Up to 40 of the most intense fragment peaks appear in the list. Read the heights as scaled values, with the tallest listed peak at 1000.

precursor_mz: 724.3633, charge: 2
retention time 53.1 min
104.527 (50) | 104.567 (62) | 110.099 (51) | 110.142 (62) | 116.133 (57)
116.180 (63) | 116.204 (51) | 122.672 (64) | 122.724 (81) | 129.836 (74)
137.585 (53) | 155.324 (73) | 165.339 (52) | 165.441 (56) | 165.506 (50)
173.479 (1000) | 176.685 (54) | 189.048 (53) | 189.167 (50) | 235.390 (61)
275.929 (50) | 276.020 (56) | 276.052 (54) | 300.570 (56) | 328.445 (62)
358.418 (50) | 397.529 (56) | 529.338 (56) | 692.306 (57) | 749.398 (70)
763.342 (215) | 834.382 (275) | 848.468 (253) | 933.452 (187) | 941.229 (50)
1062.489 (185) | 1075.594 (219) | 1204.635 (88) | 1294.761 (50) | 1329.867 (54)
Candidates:
1) NEEGGIVSQVYPR | high, 90%
Modified residues: none
Chemical formula: C62H98N18O22
Calculated monoisotopic mass: 1446.7103 Da
Cleavages seen: 4 of 12
Species: Nitratidesulfovibrio vulgaris
Residues whose order the peaks leave open: N1-E2, G4-I6, S8-R13
Matched peaks:
749.398 → y6
848.468 → y7
1075.594 → y10
1204.635 → y11
Likely co-fragmented peptide: TATLEVAAMADEAR, 2+, precursor 724.86. Ions: y6 692.306, y7 763.342, y8 834.382, y9 933.452, y10 1062.489

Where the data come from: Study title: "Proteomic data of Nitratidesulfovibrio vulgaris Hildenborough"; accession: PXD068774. Source species: Nitratidesulfovibrio vulgaris str. Hildenborough. The sample: strain: Hildenborough DSM 644; material: whole cell pellet; treatment: no sulfamethoxazole; dose: 0 µM; medium: hydrogen, acetate, sulfate; time: day 31, late stationary phase; extract: tryptic digest of crude extract. For digestion, trypsin was used. The fragmentation method was HCD, and the measurements were made on Orbitrap Fusion.